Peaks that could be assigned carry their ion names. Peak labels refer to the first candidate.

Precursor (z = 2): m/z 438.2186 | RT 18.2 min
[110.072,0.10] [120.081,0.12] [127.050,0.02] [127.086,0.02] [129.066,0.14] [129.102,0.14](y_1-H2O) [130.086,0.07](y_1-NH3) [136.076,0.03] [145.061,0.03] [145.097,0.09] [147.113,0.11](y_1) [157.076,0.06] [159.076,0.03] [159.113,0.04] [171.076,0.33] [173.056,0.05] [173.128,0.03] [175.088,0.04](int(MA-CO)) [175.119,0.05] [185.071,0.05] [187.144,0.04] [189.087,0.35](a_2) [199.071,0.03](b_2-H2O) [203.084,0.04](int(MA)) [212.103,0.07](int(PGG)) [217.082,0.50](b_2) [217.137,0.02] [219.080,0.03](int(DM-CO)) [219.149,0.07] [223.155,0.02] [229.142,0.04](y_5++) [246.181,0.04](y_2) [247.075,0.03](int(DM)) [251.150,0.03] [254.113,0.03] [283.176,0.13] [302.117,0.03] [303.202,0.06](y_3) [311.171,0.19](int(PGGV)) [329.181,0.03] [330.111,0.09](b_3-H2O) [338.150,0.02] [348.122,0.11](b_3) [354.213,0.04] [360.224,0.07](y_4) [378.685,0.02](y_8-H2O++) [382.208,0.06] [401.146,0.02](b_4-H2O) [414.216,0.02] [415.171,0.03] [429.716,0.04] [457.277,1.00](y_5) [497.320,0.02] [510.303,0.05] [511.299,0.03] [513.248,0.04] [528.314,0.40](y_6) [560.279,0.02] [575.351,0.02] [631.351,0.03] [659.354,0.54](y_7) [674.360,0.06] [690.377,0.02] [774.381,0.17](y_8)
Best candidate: TDMAPGGVK (near certain, 99%)
PTMs: none
Calculated monoisotopic mass: 874.4219 Da
Precursor mass error: +0.9 ppm
Explained intensity: 66%
Backbone bonds with an ion: 8 of 8
Taxon: Phaffia rhodozyma

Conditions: Origin (species): Phaffia rhodozyma. Experimental condition: strain: CBS 6938; material: cells; time: 12 h culture; extract: K-ε-GG ubiquitin remnant peptide enrichment. enzyme=trypsin. Instrument used: Q Exactive HF-X. Fragmentation used: HCD.